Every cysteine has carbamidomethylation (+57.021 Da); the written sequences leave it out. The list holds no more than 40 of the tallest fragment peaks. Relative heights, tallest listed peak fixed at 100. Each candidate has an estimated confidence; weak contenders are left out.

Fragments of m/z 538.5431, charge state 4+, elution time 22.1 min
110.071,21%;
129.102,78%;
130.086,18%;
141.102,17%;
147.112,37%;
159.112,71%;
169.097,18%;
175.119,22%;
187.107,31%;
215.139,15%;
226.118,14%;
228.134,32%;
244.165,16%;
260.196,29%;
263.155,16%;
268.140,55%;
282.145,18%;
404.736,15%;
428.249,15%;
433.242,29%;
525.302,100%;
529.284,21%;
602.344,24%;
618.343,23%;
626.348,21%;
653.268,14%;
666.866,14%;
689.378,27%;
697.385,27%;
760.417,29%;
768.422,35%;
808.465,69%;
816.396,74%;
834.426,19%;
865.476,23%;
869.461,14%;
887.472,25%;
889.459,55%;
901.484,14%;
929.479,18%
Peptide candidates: {"GGLATPPHKGAPTTPAATPPSPK": "strong"}
Mods: none
Calculated monoisotopic mass: 2150.1484 Da
Error: -2.4 ppm
Backbone bonds with an ion: 9 of 22
From protein: Nascent polypeptide-associated complex subunit alpha, muscle-specific form (NACA, E9PAV3)
Organism: Homo sapiens
Measured neutral mass: 2150.143 Da
Ion assignments:
- imm H, 110.071
- y1-H2O, 129.102
- y1-NH3, 130.086
- y1, 147.112
- internal-GAP, 226.118
- b3, 228.134
- y2, 244.165
- y5^2, 263.155
- internal-PPS, 282.145
- y4, 428.249
- y9^2, 433.242
- y5, 525.302
- y6, 626.348
- y7, 697.385
- y8, 768.422
- y9, 865.476

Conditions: The specimen is from Homo sapiens. Conditions of this sample: material: right atrium biopsy; clinical group: mitral valve regurgitation; fraction: 3. Protease for the digest: trypsin. Tandem mass spectra were obtained on Q Exactive by means of HCD fragmentation.